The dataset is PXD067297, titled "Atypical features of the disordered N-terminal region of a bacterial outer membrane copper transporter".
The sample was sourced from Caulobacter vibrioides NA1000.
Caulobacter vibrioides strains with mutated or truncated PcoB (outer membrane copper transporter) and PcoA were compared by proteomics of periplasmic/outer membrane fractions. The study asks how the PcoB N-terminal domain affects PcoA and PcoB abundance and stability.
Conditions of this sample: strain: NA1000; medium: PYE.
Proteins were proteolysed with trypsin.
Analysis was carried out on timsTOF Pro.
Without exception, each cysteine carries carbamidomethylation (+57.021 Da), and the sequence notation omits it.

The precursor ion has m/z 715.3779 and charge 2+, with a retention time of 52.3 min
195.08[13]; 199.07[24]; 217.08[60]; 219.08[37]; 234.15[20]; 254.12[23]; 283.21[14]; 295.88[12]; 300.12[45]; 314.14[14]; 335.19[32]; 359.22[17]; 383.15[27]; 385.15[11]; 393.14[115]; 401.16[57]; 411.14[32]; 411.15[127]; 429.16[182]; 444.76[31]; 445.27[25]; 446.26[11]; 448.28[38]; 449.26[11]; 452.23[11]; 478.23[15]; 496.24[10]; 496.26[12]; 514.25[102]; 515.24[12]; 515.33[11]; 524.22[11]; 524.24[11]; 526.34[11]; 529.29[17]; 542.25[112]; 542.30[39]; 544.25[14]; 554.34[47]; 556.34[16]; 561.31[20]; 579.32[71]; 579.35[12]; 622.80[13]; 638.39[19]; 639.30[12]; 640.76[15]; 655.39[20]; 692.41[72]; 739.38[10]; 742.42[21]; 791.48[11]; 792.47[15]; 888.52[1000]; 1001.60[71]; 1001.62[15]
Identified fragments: 234.15 = y2, 335.19 = y3, 448.28 = y4, 579.32 = y5, 692.41 = y6, 791.48 = y7, 888.52 = y8, 444.76 = y8^2, 1001.60 = y9, 300.12 = b3, 429.16 = b4, 542.25 = b5, 639.30 = b6, 561.31 = y5-18, 195.08 = b2-18, 411.15 = b4-18, 524.24 = b5-18, 401.16 = a4, 514.25 = a5, 217.08 = int(SE), 554.34 = int(PVIML), 655.39 = int(PVIMLT)
Top candidate: [Gln->pyro-Glu]-QTSEIPVIMLTSK
Confidence: 90%
Calculated mass: 1428.7534 Da | Error: -8.5 ppm | Explained intensity: 76% | Bonds covered: 9 of 12 | Observed mass: 1428.741 Da